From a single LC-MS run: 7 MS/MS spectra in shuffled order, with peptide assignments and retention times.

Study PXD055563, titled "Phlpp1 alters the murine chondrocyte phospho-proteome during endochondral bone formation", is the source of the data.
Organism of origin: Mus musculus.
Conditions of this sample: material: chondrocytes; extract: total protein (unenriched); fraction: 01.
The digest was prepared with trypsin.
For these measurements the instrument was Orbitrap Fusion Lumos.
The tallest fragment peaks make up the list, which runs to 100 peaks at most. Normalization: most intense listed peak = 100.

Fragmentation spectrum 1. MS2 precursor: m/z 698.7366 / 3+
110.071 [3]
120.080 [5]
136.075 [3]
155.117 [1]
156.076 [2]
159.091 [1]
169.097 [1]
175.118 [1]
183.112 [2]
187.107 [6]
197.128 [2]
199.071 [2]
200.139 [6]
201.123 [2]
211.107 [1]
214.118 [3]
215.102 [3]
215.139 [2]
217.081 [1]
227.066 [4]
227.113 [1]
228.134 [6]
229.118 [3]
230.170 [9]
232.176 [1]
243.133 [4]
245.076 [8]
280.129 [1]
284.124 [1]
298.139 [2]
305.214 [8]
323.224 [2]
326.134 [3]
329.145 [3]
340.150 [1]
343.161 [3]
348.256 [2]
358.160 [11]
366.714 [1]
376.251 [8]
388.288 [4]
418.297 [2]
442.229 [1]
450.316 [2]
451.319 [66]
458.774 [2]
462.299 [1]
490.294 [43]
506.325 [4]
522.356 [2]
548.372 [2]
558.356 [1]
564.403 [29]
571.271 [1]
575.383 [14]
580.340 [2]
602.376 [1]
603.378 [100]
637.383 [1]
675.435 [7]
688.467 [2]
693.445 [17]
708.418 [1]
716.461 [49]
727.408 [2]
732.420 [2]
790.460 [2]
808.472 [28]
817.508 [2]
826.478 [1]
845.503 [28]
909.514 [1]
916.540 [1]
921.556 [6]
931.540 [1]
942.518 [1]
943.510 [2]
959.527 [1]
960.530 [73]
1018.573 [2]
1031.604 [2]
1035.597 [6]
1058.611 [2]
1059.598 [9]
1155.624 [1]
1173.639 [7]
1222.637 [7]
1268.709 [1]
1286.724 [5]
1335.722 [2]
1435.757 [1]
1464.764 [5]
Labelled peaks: 451.319 (y1 +K[TMTpro]) | 564.403 (y2 +L) | 693.445 (y3 +E) | 808.472 (y4 +D) | 921.556 (y5 +L) | 1035.597 (y6 +N) | 376.251 (b1 +[TMTpro]-A) | 490.294 (b2 +N) | 603.378 (b3 +I) | 716.461 (b4 +L) | 845.503 (b5 +E) | 960.530 (b6 +D) | 1059.598 (b7 +V) | 1173.639 (b8 +N) | 1286.724 (b9 +L) | 675.435 (y3-H2O) | 790.460 (y4-H2O) | 1018.573 (y6-NH3) | 942.518 (b6-H2O) | 943.510 (b6-NH3) | 1155.624 (b8-H2O) | 1268.709 (b9-H2O) | 348.256 (a1) | 462.299 (a2) | 575.383 (a3) | 688.467 (a4) | 817.508 (a5) | 1031.604 (a7) | 187.107 (DV-CO internal) | 200.139 (NI-CO internal) | 201.123 (LD-CO internal) | 214.118 (VN internal) | 215.102 (DV internal) | 215.139 (LE-CO internal) | 217.081 (ED-CO internal) | 227.066 (ED-H2O internal) | 228.134 (NI internal) | 229.118 (LD internal) | 243.133 (LE internal) | 245.076 (ED internal) | 329.145 (DVN internal) | 340.150 (LED-H2O internal) | 343.161 (NLD internal) | 358.160 (LED internal) | 442.229 (DVNL internal) | 305.214 (intact tag)
Best match: [TMTpro]-ANILEDVNLDELK[TMTpro], probability 99%
tR = 111.8 min

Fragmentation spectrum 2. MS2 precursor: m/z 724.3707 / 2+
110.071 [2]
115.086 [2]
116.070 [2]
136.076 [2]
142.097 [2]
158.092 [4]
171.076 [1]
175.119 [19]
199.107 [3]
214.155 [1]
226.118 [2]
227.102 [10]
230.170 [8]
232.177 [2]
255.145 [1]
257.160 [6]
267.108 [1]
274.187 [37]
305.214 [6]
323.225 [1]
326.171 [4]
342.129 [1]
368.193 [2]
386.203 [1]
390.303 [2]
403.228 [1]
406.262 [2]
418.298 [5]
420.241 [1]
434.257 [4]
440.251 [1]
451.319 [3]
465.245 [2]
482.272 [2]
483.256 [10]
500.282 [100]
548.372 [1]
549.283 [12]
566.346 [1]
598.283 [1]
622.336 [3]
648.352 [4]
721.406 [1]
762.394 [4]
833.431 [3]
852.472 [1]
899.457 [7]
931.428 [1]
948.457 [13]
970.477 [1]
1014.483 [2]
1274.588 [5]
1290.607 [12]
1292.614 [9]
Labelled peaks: 175.119 (y1 +R) | 274.187 (y2 +V) | 403.228 (y3 +E) | 500.282 (y4 +P) | 899.457 (y8) | 1014.483 (y9 +D) | 434.257 (b1 +[TMTpro]-E) | 549.283 (b2 +D) | 648.352 (b3 +V) | 762.394 (b4 +N) | 833.431 (b5 +A) | 948.457 (b6 +D) | 158.092 (y1-NH3) | 257.160 (y2-NH3) | 386.203 (y3-NH3) | 482.272 (y4-H2O) | 483.256 (y4-NH3) | 598.283 (y5-NH3) | 931.428 (b6-NH3) | 406.262 (a1) | 199.107 (PE-CO internal) | 227.102 (PE internal) | 326.171 (PEV internal) | 342.129 (DPE internal) | 305.214 (intact tag)
Best match: [TMTpro]-EDVNADPEVR, probability 99%
tR = 41.2 min

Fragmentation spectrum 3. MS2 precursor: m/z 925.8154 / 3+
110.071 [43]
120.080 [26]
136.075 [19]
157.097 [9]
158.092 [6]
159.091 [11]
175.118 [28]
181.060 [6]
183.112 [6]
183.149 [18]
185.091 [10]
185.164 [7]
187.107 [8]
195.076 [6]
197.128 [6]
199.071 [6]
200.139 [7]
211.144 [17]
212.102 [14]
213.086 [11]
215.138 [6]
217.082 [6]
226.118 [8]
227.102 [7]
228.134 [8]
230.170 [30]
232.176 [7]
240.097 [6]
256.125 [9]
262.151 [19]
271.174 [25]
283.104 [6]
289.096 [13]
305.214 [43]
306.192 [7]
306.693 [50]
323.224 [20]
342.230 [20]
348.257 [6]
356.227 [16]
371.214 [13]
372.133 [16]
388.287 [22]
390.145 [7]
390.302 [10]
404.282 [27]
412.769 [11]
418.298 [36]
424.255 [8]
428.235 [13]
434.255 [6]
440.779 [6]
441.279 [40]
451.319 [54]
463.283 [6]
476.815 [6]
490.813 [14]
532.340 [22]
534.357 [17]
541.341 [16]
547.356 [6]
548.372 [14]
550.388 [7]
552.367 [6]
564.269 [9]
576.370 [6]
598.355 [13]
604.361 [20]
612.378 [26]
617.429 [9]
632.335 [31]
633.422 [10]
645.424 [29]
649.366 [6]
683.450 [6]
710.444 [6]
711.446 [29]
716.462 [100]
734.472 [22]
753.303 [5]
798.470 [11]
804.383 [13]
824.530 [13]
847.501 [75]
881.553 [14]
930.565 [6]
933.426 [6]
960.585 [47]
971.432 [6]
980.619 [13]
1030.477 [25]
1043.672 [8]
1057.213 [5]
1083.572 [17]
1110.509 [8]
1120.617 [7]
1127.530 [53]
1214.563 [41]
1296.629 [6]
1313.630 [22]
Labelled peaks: 175.118 (y1 +R) | 262.151 (y2 +S) | 632.335 (y5 +QEI) | 804.383 (y7 +GD) | 933.426 (y8 +E) | 1030.477 (y9 +P) | 1127.530 (y10 +P) | 564.269 (y10(2+)) | 1214.563 (y11 +S) | 1313.630 (y12 +V) | 418.298 (b1 +[TMTpro]-I) | 532.340 (b2 +N) | 645.424 (b3 +I) | 716.462 (b4 +A) | 847.501 (b5 +M) | 960.585 (b6 +I) | 1120.617 (b7 +C[Carbamidomethyl]) | 158.092 (y1-NH3) | 1110.509 (y10-NH3) | 390.302 (a1) | 617.429 (a3) | 372.133 (C[Carbamidomethyl]QT-H2O internal) | 390.145 (C[Carbamidomethyl]QT internal) | 305.214 (intact tag)
Best match: [TMTpro]-INIAMIC[Carbamidomethyl]QTLVSPPEGDQEISR, probability 99%
tR = 113.9 min

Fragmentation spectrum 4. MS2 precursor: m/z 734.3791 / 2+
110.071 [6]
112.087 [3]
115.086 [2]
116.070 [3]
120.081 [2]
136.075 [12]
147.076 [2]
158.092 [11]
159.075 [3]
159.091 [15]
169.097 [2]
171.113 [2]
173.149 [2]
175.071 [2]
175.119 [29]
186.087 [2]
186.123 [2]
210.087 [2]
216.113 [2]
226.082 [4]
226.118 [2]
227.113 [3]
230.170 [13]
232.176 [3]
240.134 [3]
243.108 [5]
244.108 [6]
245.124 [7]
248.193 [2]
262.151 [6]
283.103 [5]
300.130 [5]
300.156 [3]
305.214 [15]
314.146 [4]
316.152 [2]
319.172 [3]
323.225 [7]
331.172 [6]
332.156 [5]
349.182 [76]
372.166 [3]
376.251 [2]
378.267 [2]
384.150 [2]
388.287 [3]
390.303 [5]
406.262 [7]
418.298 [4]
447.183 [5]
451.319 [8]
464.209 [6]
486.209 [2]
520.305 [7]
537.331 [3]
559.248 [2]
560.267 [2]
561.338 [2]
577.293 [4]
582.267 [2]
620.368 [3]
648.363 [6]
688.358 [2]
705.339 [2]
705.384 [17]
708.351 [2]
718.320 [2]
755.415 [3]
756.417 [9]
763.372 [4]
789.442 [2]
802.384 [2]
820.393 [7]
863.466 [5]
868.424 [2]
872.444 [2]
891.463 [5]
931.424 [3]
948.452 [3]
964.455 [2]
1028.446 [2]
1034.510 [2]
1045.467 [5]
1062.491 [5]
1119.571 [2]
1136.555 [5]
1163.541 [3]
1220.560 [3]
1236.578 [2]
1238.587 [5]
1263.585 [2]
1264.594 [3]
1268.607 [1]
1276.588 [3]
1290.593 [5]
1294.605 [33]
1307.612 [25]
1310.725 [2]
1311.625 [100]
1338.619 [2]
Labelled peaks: 175.119 (y1 +R) | 262.151 (y2 +S) | 349.182 (y3 +S) | 464.209 (y4 +D) | 577.293 (y5 +L) | 763.372 (y6 +W) | 820.393 (y7 +G) | 948.452 (y8 +Q) | 1062.491 (y9 +N) | 406.262 (b1 +[TMTpro]-T) | 520.305 (b2 +N) | 648.363 (b3 +Q) | 705.384 (b4 +G) | 891.463 (b5 +W) | 1119.571 (b7 +LD) | 158.092 (y1-NH3) | 245.124 (y2-NH3) | 331.172 (y3-H2O) | 332.156 (y3-NH3) | 447.183 (y4-NH3) | 560.267 (y5-NH3) | 802.384 (y7-H2O) | 931.424 (y8-NH3) | 1045.467 (y9-NH3) | 688.358 (b4-NH3) | 378.267 (a1) | 620.368 (a3) | 863.466 (a5) | 300.130 (NQG internal) | 316.152 (LDS internal) | 372.166 (QGW internal) | 486.209 (NQGW internal) | 112.087 (immonium R-NH3) | 159.091 (immonium W) | 305.214 (intact tag)
Best match: [TMTpro]-TNQGWLDSSR, probability 99%
tR = 58.1 min

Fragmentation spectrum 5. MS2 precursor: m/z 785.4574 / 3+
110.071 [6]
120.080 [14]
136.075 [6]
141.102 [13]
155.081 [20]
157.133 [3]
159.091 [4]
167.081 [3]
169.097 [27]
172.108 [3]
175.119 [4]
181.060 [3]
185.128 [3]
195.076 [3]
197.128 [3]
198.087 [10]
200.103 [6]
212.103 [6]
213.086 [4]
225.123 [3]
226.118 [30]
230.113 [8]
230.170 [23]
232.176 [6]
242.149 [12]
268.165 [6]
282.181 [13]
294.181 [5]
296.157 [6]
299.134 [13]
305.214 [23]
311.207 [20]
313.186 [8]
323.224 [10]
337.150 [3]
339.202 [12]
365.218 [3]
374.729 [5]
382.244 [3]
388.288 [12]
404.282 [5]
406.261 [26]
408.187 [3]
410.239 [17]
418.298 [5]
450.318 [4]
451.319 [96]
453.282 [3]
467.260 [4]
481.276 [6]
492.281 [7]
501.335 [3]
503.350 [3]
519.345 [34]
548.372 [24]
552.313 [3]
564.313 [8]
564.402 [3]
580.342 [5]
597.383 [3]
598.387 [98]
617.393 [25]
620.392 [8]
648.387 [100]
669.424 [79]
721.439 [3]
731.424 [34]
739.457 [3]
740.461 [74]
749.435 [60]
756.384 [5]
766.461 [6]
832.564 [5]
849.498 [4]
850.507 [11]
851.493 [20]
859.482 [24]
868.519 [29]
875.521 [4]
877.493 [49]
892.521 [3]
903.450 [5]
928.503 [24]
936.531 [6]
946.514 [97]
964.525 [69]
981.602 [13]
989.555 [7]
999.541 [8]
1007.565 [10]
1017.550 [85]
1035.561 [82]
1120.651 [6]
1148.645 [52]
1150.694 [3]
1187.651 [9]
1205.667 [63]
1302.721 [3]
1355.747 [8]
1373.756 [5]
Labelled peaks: 451.319 (y1 +K[TMTpro]) | 598.387 (y2 +F) | 669.424 (y3 +A) | 740.461 (y4 +A) | 868.519 (y5 +Q) | 981.602 (y6 +L) | 406.261 (b1 +[TMTpro]-T) | 519.345 (b2 +L) | 648.387 (b3 +E) | 749.435 (b4 +T) | 877.493 (b5 +Q) | 964.525 (b6 +S) | 1035.561 (b7 +A) | 1148.645 (b8 +L) | 1205.667 (b9 +G) | 1302.721 (b10 +P) | 1373.756 (b11 +A) | 851.493 (y5-NH3) | 501.335 (b2-H2O) | 731.424 (b4-H2O) | 859.482 (b5-H2O) | 946.514 (b6-H2O) | 1017.550 (b7-H2O) | 1187.651 (b9-H2O) | 1355.747 (b11-H2O) | 620.392 (a3) | 721.439 (a4) | 849.498 (a5) | 936.531 (a6) | 1007.565 (a7) | 1120.651 (a8) | 141.102 (PA-CO internal) | 155.081 (GP internal) | 157.133 (AL-CO internal) | 169.097 (PA internal) | 172.108 (QA-CO internal) | 185.128 (AL internal) | 200.103 (QA internal) | 212.103 (TQ-H2O internal) | 226.118 (GPA internal) | 230.113 (TQ internal) | 242.149 (LQ internal) | 268.165 (LGP internal) | 282.181 (PAL internal) | 313.186 (ALQ internal) | 339.202 (ALGP internal) | 410.239 (PALQ internal) | 481.276 (PALQA internal) | 552.313 (PALQAA internal) | 120.080 (immonium F) | 305.214 (intact tag)
Best match: [TMTpro]-TLETQSALGPALQAAFK[TMTpro], probability 99%
tR = 107.8 min

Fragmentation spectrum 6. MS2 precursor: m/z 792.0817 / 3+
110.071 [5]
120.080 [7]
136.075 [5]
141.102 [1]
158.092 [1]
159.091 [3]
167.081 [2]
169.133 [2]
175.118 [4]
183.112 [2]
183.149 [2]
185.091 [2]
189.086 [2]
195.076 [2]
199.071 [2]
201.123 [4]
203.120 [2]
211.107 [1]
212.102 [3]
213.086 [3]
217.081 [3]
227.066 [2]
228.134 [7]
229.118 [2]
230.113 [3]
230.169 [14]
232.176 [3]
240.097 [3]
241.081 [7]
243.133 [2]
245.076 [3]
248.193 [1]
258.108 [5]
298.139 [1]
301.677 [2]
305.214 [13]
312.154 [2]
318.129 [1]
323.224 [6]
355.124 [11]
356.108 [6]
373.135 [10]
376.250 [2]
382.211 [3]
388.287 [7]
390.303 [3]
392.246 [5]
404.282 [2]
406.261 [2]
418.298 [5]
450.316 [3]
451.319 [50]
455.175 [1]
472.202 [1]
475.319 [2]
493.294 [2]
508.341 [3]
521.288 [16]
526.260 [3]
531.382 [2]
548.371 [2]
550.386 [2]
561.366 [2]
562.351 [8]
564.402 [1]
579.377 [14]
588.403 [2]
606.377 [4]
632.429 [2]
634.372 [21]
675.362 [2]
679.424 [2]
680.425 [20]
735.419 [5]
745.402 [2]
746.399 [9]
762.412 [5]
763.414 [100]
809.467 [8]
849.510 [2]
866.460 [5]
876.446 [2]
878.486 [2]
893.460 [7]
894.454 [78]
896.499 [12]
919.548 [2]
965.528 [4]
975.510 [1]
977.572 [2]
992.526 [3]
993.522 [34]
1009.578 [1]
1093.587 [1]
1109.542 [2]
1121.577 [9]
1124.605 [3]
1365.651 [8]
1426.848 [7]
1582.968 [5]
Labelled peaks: 451.319 (y1 +K[TMTpro]) | 579.377 (y2 +Q) | 680.425 (y3 +T) | 809.467 (y4 +E) | 896.499 (y5 +S) | 1009.578 (y6 +L) | 1124.605 (y7 +D) | 392.246 (b1 +[TMTpro]-S) | 521.288 (b2 +E) | 634.372 (b3 +L) | 763.414 (b4 +E) | 894.454 (b5 +M) | 993.522 (b6 +V) | 1121.577 (b7 +Q) | 1365.651 (b9 +ED) | 561.366 (y2-H2O) | 562.351 (y2-NH3) | 878.486 (y5-H2O) | 745.402 (b4-H2O) | 876.446 (b5-H2O) | 975.510 (b6-H2O) | 493.294 (a2) | 606.377 (a3) | 735.419 (a4) | 866.460 (a5) | 965.528 (a6) | 1093.587 (a7) | 183.112 (LS-H2O internal) | 189.086 (SE-CO internal) | 199.071 (SE-H2O internal) | 201.123 (LS internal) | 212.102 (TQ-H2O internal) | 217.081 (SE internal) | 227.066 (ED-H2O internal) | 228.134 (VQ internal) | 229.118 (DL internal) | 230.113 (TQ internal) | 240.097 (QE-H2O internal) | 243.133 (EL internal) | 245.076 (ED internal) | 258.108 (QE internal) | 318.129 (SET internal) | 355.124 (QED-H2O internal) | 373.135 (QED internal) | 472.202 (VQED internal) | 305.214 (intact tag)
Best match: [TMTpro]-SELEMVQEDLSETQK[TMTpro], probability 99%
tR = 97.7 min

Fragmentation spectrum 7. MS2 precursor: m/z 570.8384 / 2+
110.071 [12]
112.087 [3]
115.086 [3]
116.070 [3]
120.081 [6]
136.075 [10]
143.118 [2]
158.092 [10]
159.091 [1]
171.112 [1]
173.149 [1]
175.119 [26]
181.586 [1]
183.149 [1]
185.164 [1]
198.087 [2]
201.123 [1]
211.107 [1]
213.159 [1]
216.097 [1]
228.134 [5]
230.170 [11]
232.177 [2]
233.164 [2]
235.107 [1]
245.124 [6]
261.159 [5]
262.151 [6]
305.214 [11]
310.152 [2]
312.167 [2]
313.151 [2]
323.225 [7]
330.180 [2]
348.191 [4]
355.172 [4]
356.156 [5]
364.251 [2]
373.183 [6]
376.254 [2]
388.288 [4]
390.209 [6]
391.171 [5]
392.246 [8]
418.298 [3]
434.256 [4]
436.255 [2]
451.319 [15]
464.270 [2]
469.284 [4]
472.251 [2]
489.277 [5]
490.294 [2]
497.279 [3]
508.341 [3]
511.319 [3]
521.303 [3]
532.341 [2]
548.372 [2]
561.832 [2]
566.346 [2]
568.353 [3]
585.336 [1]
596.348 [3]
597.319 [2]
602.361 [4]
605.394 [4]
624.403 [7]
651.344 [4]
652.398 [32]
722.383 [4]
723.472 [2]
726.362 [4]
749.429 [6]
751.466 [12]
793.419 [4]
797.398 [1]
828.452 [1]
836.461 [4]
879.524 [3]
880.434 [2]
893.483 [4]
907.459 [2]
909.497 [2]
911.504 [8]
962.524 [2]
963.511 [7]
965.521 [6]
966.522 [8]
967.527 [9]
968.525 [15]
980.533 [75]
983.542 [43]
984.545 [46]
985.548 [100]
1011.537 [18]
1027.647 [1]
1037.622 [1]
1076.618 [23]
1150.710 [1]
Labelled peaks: 175.119 (y1 +R) | 262.151 (y2 +S) | 390.209 (y3 +Q) | 489.277 (y4 +V) | 602.361 (y5 +L) | 749.429 (y6 +F) | 392.246 (b1 +[TMTpro]-S) | 652.398 (b3 +FL) | 751.466 (b4 +V) | 879.524 (b5 +Q) | 158.092 (y1-NH3) | 245.124 (y2-NH3) | 373.183 (y3-NH3) | 472.251 (y4-NH3) | 585.336 (y5-NH3) | 521.303 (b2-H2O) | 364.251 (a1) | 511.319 (a2) | 624.403 (a3) | 723.472 (a4) | 561.832 (precursor-H2O(2+)) | 112.087 (immonium R-NH3) | 120.081 (immonium F) | 305.214 (intact tag)
Best match: [TMTpro]-SFLVQSR, probability 99%
tR = 65.7 min